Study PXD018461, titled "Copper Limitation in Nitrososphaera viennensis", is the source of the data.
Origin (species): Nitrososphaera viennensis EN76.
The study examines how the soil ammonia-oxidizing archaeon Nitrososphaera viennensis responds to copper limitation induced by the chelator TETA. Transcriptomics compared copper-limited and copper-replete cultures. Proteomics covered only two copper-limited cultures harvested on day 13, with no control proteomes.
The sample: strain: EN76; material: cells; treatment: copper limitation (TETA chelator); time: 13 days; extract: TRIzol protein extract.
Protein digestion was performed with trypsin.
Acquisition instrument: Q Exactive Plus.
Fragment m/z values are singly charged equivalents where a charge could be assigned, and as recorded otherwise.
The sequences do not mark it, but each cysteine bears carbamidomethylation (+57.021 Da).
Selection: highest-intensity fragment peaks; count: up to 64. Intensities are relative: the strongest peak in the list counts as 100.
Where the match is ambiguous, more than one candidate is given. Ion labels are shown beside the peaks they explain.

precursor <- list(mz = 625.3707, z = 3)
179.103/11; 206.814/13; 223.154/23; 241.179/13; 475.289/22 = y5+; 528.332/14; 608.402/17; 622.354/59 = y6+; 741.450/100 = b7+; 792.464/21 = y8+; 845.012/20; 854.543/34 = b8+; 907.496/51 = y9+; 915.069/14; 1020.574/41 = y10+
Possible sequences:
#1 KILSADIILDGIFGTGIK | good
Cleavages seen: 6 of 17 | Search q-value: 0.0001 | From protein: NAD(P)H-hydrate epimerase (nnrE, A0A060HGH1) | Residues: 130-147 | Taxon: Nitrososphaera viennensis | Observed mass: 1873.090 Da | Order not shown by the fragments: K1-I7, G11-I12, G14-K18